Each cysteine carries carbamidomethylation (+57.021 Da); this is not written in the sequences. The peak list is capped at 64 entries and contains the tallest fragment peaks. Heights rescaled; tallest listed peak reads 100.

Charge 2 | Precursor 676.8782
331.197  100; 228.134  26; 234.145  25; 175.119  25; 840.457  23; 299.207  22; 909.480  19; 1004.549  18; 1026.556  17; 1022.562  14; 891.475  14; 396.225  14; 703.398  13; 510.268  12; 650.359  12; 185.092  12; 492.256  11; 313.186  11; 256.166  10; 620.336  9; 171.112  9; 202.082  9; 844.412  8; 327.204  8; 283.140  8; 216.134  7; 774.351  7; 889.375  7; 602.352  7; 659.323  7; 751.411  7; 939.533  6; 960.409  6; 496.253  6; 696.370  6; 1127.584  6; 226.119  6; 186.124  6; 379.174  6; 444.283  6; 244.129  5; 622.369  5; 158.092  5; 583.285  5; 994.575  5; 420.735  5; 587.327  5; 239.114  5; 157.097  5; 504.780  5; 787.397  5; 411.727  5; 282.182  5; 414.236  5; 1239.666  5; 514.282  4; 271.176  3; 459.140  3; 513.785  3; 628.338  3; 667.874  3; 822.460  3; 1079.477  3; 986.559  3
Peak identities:
| m/z | ion |
|---|---|
| 157.097 | internal-GV |
| 171.112 | b2 |
| 185.092 | internal-PS |
| 216.134 | y2-H2O |
| 226.119 | internal-GVS-H2O |
| 228.134 | b3 |
| 234.145 | y2 |
| 239.114 | internal-HT |
| 244.129 | internal-GVS |
| 299.207 | a4 |
| 313.186 | y3-H2O |
| 327.204 | b4 |
| 331.197 | y3 |
| 396.225 | b5-H2O |
| 411.727 | y8-H2O++ |
| 414.236 | b5 |
| 420.735 | y8++ |
| 444.283 | y4 |
| 504.780 | y10-H2O++ |
| 513.785 | y10++ |
| 602.352 | y6 |
| 620.336 | y13++ |
| 622.369 | a7 |
| 650.359 | b7 |
| 667.874 | parent-H2O++ |
| 703.398 | y7 |
| 751.411 | b8 |
| 840.457 | y8 |
| 891.475 | b10-H2O |
| 909.480 | b10 |
| 939.533 | y9 |
| 1004.549 | b11-H2O |
| 1022.562 | b11 |
| 1026.556 | y10 |
| 1239.666 | y13 |
Interpretation: LGGVSVHTGTIPSK (confidence 0.99)
Calculated mass: 1351.7460 Da | Precursor error: -3.0 ppm | Backbone bonds with an ion: 11 of 13 | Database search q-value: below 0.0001 | Organism: Ruegeria pomeroyi

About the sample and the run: Species in the dataset: Alteromonas macleodii and Ruegeria pomeroyi DSS-3. Experimental condition: strain: DSS-3; material: cells; medium: acetate. Digestion protease: trypsin. For these measurements the instrument was Orbitrap Fusion.